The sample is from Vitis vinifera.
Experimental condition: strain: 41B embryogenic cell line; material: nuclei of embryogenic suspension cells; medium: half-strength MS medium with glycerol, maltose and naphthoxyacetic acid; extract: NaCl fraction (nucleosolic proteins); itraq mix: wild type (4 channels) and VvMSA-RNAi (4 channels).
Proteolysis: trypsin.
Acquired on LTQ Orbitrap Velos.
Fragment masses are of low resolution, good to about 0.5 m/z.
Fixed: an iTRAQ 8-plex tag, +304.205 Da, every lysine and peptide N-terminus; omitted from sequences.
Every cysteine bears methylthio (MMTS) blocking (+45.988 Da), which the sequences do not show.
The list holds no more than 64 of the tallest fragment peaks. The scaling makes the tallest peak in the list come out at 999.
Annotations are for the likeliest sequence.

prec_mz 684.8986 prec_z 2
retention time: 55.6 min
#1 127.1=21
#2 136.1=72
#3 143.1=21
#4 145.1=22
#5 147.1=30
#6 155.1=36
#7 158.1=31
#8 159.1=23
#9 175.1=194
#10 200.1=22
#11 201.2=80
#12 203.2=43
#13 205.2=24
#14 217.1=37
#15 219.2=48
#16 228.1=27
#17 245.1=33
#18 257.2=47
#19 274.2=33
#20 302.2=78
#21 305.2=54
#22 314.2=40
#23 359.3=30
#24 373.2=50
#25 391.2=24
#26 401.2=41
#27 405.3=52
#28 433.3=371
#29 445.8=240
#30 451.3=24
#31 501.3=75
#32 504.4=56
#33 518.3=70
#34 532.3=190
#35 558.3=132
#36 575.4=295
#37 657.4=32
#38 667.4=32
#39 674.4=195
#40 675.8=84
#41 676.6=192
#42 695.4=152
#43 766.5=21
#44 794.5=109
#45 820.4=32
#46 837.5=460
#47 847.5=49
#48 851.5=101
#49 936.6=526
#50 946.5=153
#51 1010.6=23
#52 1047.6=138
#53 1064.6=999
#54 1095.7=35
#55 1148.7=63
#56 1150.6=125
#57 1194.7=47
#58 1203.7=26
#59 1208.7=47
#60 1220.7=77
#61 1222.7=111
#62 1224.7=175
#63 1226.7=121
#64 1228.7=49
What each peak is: y_1+ +R = 175.1 | y_2+ +V = 274.2 | y_4+ +PF = 518.3 | y_5+ +G = 575.4 | y_6+ +V = 674.4 | y_7+ +Y = 837.5 | y_8+ +V = 936.6 | b_1+ +Q = 433.3 | b_2+ +V = 532.3 | b_3+ +Y = 695.4 | b_4+ +V = 794.5 | b_5+ +G = 851.5 | b_7+ +PF = 1095.7 | b_8+ +V = 1194.7 | y_1-NH3+ = 158.1 | y_2-NH3+ = 257.2 | y_4-NH3+ = 501.3 | y_5-NH3+ = 558.3 | y_6-NH3+ = 657.4 | y_7-NH3+ = 820.4 | a_1+ = 405.3 | a_2+ = 504.4 | a_3+ = 667.4 | a_4+ = 766.5 | prec-H2O++ = 675.8 | immonium Y = 136.1
Top candidate: QVYVGPFVR
Confidence: 99%
Runners-up: none in contention
Mods: only the fixed ones; Molecular formula: C58[13C]7H101N16[15N]O15; Monoisotopic mass: 1367.7868 Da; Bond coverage: 7 of 8; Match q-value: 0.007; Residues the ladder does not order: P6-F7